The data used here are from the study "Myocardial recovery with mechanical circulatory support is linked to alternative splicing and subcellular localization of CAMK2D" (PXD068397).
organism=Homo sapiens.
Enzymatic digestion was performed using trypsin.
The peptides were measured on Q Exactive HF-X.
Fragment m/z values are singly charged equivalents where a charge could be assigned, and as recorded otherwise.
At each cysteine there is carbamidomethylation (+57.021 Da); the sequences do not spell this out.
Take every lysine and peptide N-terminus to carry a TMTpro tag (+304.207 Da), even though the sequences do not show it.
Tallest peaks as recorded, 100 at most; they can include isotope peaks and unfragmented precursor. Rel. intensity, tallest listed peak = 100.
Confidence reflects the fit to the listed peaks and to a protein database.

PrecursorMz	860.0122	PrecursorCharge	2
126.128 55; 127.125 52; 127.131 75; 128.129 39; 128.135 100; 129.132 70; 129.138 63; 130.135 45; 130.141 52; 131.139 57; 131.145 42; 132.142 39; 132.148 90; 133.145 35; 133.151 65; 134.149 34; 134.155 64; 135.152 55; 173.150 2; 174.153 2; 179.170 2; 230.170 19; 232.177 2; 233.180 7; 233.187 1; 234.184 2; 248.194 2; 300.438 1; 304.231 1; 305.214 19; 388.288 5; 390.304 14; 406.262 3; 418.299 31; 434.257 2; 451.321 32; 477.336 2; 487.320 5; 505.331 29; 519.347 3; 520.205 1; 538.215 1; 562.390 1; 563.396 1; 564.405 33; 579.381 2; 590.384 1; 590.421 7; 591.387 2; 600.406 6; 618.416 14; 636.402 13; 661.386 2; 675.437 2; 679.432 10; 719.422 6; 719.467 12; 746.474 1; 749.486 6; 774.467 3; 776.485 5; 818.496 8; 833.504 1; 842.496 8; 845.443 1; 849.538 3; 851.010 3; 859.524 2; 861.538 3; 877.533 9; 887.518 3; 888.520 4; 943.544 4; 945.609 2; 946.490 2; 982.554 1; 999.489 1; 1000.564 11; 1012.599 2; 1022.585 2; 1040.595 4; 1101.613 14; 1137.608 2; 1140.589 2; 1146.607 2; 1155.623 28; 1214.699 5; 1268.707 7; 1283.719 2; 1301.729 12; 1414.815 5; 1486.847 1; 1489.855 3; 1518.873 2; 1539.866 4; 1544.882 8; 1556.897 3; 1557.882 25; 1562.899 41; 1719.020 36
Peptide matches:
  LSITGTYDLK 0.99
Modified residues: only the fixed ones | Chemical formula: C66[13C]14H133N13[15N]4O23 | Calculated monoisotopic mass: 1718.0111 Da | Error: -0.7 ppm | Intensity explained: 86% | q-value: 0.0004 | Protein match: Alpha-1-antitrypsin (SERPINA1, P01009) | Measured neutral mass: 1718.010 Da | Residues the ladder does not order: none
Fragment annotation:
126.128	reporter
127.125	reporter
127.131	reporter
128.129	reporter
128.135	reporter
129.132	reporter
129.138	reporter
130.135	reporter
130.141	reporter
131.139	reporter
131.145	reporter
132.142	reporter
132.148	reporter
133.145	reporter
133.151	reporter
134.149	reporter
134.155	reporter
135.152	reporter
305.214	tag ion
390.304	a1
418.299	b1
451.321	y1
477.336	a2
487.320	b2-H2O
505.331	b2
564.405	y2
590.421	a3
600.406	b3-H2O
618.416	b3
679.432	y3
719.467	b4
776.485	b5
842.496	y4
849.538	a6
851.010	precursor-H2O 2+
877.533	b6
943.544	y5
982.554	y6-H2O
1000.564	y6
1012.599	a7
1022.585	b7-H2O
1040.595	b7
1101.613	y7
1137.608	b8-H2O
1155.623	b8
1214.699	y8
1268.707	b9
1283.719	y9-H2O
1301.729	y9
1719.020	precursor